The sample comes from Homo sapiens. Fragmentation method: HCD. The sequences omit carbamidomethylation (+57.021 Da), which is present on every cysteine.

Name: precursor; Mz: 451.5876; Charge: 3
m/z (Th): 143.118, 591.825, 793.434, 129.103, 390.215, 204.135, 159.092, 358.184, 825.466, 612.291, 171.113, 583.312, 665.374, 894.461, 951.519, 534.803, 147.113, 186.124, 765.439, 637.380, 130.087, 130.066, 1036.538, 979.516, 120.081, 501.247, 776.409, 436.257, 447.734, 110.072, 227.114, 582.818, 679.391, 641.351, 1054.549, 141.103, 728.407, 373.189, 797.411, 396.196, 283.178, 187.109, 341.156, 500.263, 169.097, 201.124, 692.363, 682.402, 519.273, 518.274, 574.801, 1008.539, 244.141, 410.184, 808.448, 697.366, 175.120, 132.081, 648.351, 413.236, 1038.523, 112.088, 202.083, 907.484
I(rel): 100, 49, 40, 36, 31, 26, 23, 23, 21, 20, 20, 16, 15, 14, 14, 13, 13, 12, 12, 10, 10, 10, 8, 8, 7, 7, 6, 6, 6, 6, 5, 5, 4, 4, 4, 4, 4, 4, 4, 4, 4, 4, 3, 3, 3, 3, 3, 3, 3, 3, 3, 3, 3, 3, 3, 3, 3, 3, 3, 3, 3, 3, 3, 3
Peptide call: AVNSRPPLQWGK (high, 99%)
PTMs: none
Molecular formula: C61H97N19O16
Monoisotopic mass: 1351.7361 Da
Matched intensity: 63%
Bonds covered: 8 of 11
From protein: ADP-ribosylhydrolase ARH1 (ADPRH, P54922)
Protein positions: 182-193
Measured neutral mass: 1351.741 Da
Marked peaks:
112.088 immonium R-NH3
129.103 y1-H2O
130.087 y1-NH3
143.118 a2
147.113 y1
159.092 immonium W
171.113 b2
186.124 y2-H2O
187.109 y2-NH3
202.083 int(NS)
204.135 y2
244.141 int(SR)
358.184 int(NSR)
373.189 y3-NH3
390.215 y3
413.236 y7 2+
436.257 int(PPLQ)
500.263 y4-H2O
501.247 y4-NH3
518.274 y4
534.803 y9 2+
582.818 y10-H2O 2+
583.312 y10-NH3 2+
591.825 y10 2+
728.407 y6
825.466 y7